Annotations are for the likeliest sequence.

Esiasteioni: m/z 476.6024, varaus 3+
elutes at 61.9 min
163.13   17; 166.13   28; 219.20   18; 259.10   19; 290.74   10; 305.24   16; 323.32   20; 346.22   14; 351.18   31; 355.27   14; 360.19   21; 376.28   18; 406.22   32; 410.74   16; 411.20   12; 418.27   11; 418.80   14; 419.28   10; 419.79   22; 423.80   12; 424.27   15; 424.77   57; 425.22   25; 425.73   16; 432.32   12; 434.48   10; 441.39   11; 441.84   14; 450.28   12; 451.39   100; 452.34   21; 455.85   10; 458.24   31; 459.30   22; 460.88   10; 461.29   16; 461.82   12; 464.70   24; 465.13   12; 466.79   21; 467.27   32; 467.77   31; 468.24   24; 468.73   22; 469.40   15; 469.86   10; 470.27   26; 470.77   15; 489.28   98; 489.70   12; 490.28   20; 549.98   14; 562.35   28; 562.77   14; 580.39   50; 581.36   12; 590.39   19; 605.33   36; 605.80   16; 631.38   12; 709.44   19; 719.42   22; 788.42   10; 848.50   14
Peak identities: 351.18 is b4-H2O++; 360.19 is b4++; 376.28 is b1+; 419.79 is y4++; 424.77 is b5++; 451.39 is y1+; 452.34 is y1+ isotope; 461.29 is a2+ or y5-H2O++; 470.27 is y5++; 489.28 is b2+ or b6++; 562.35 is a3+ or y2-H2O+; 580.39 is y2+; 581.36 is y2+ isotope; 590.39 is b3+; 709.44 is y3+; 719.42 is b4+; 848.50 is b5+
Interpretation: [iTRAQ8plex]-AITEEEK[iTRAQ8plex]
Confidence: 0.99
Modifications: an iTRAQ 8-plex tag on the N-terminus and an iTRAQ 8-plex tag on K7
Elemental formula: C48[13C]14H106N14[15N]2O21
Mass error: -19.2 ppm
Matched intensity: 42%
Bond coverage: 6 of 6
Residues the ladder does not order: none

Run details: Origin (species): Rattus norvegicus. Anti-Flag magnetic bead IP, acidic elution, trypsin digestion, iTRAQ 6-plex labelling, pooled, C18 desalting and high-pH reversed-phase fractionation; nano-LC C18 on Orbitrap Fusion with SPS-MS3 quantification. Recorded for this sample: strain: Sprague Dawley; material: primary neonatal cardiomyocytes; treatment: anti-Flag immunoprecipitation; medium: DMEM/F12 with 10% fetal bovine serum; mixed conditions: 3 Flag-MEF2A transfected and 3 non-transfected control IPs. The proteins had been digested by trypsin. The instrument in this experiment was Orbitrap Fusion; ions were fragmented by CID. Fragment m/z values are accurate only to about 0.5.